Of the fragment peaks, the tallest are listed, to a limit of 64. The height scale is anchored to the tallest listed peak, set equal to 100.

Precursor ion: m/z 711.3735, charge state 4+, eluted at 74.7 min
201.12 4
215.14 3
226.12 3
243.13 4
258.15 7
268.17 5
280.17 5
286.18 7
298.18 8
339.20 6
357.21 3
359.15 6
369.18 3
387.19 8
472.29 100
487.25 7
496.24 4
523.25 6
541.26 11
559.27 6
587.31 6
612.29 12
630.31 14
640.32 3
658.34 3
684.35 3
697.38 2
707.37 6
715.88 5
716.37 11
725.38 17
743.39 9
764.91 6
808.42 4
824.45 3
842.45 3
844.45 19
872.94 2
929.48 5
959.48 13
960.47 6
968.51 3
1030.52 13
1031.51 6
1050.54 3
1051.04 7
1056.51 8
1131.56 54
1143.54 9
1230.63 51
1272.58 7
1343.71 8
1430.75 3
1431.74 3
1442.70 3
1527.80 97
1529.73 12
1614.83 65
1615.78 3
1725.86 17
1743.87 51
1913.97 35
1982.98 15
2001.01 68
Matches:
- AITAADSLVSGLESPSIVTADKEDPLSR	near certain, 99%
Mods: none | Chemical formula: C121H204N32O46 | Matched intensity: 85% | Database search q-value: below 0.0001 | From protein: histidine kinase (SMACR_00616, A0A8S8ZHC5) | Position in protein: 1257-1284 | Measured neutral mass: 2841.465 Da | Residues the ladder does not order: A1-T3, A5-S7, G11-L12, K22-E23, P25-R28
Labelled peaks:
y4: 472.29
y14: 1527.80
y19: 2001.01
y15: 1614.83
y10: 1131.56
y16: 1743.87
y11: 1230.63
y18: 1913.97
y7: 844.45
b8-H2O: 725.38
y16-H2O: 1725.86
y19-H2O: 1982.98
b7: 630.31
y9: 1030.52
y8: 959.48
b7-H2O: 612.29
b8: 743.39
internal ADSL: 387.19
internal PSI: 298.18
y12: 1343.71
b3: 286.18
internal KE: 258.15
y5: 587.31
internal TAAD: 359.15
b4-H2O: 339.20
y13-NH3++: 707.37
b10: 929.48
b3-H2O: 268.17
y13++: 715.88
internal PSI-H2O: 280.17
internal SL: 201.12
internal LE: 243.13
b9: 842.45
internal IT: 215.14
b4: 357.21
b11-H2O: 968.51
y20++: 1050.54
y13: 1430.75
b9-H2O: 824.45

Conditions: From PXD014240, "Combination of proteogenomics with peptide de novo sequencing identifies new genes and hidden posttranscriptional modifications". Material from Sordaria macrospora was analysed. The sample: strain: R19027 (wild type); genotype: wild type; genome: PRJNA391581; material: mycelium; time: 7 days; medium: BMM liquid medium; method: trypsin digestion, pH 8. The proteins had been digested by trypsin.